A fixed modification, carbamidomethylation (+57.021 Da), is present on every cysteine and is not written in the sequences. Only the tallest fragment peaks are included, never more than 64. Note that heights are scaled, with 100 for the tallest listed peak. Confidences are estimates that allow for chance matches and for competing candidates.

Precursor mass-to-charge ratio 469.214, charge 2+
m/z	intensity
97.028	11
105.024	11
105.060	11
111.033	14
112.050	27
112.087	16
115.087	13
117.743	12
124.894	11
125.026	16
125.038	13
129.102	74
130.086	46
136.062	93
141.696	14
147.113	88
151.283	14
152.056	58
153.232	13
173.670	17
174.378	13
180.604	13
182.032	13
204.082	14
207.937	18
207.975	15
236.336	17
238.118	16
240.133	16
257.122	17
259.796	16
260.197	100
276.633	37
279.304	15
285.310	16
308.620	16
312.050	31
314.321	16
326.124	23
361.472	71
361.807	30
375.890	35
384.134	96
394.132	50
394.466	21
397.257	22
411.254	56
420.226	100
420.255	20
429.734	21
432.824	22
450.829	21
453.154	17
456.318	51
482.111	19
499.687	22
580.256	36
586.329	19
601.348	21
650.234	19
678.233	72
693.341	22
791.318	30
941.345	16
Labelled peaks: -
Suggested sequence: not identified
Observed mass: 936.413 Da

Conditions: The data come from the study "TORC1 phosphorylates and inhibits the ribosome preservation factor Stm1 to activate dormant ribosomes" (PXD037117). The study's record names Saccharomyces cerevisiae and Homo sapiens. Experimental condition: extract: phosphopeptides (Fe(III)-IMAC enrichment). Instrument of acquisition: Orbitrap Fusion Lumos.